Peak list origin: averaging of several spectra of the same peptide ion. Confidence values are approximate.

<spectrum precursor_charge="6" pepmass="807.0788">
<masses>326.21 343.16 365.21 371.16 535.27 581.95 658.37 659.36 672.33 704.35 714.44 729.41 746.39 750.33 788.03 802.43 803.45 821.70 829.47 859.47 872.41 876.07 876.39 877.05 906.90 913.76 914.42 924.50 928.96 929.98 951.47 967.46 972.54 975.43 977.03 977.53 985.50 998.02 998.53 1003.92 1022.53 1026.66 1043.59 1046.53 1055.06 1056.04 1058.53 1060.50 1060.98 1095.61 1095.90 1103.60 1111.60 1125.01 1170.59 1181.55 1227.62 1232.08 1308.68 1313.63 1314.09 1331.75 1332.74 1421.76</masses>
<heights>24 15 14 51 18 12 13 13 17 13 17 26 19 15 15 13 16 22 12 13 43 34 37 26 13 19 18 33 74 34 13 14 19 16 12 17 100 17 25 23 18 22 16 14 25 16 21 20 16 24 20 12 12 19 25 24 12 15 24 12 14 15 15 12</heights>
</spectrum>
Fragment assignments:
714.44 y6
829.47 y7 +D
1058.53 y9 +ND
1308.68 y11 +HL
1421.76 y12 +L
803.45 y14++ +LA
924.50 y17++ +GNA
998.02 y18++ +F
1055.06 y19++ +N
1111.60 y20++ +L
872.41 b15++
581.95 b15+++
928.96 b16++ +I
985.50 b17++ +I
1170.59 b21++
1046.53 y19-NH3++
343.16 internal LND
371.16 internal PSGE
998.53 y18++ iso1
Potential peptides:
#1 ADHAPHVEIERLEMDIIPSGELYLNFGNALALHLNDDGIQLQR (90%)
Modifications: none | Monoisotopic mass: 4836.4294 Da | Matched intensity: 40% | Stretches of unproven order: A1-D15, P18-E21, L22-Y23, G27-A29, L30-A31, H33-L34, N35-D36, G38-R43

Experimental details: Taxon: Escherichia coli. The peptide ions were fragmented by HCD.